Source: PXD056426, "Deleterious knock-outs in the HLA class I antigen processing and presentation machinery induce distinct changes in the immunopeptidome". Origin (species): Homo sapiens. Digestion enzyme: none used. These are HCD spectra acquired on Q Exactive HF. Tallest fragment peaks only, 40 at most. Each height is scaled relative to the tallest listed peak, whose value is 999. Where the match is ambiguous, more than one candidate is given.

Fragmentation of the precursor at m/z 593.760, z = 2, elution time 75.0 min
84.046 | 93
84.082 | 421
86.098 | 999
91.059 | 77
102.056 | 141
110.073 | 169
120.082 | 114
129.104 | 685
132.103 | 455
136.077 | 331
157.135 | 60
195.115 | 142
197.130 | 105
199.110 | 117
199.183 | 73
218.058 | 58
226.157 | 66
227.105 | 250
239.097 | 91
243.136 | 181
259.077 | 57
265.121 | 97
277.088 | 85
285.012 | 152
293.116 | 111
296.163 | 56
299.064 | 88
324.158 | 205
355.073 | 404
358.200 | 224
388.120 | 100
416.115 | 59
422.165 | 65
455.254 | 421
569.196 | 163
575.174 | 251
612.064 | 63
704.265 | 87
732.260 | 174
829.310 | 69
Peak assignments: 132.103 is y1, 358.200 is y3, 455.254 is y4, 293.116 is b2, 569.196 is b4, 732.260 is b5, 829.310 is b6, 243.136 is y2-H2O, 265.121 is a2, 704.265 is a5, 195.115 is int PP, 199.110 is int PE-CO, 227.105 is int PE, 259.077 is int EM[+15.9949]-H2O, 277.088 is int EM[+15.9949], 324.158 is int PPE, 84.046 is Imm-E-H2O, 86.098 is Imm-L/I, 102.056 is Imm-E, 136.077 is Imm-Y
Match: YEEM[+15.9949]YPPEI (0.99)
Share of listed intensity explained: 58% | Backbone bonds with an ion: 5 of 8 | Precursor neutral mass: 1185.505 Da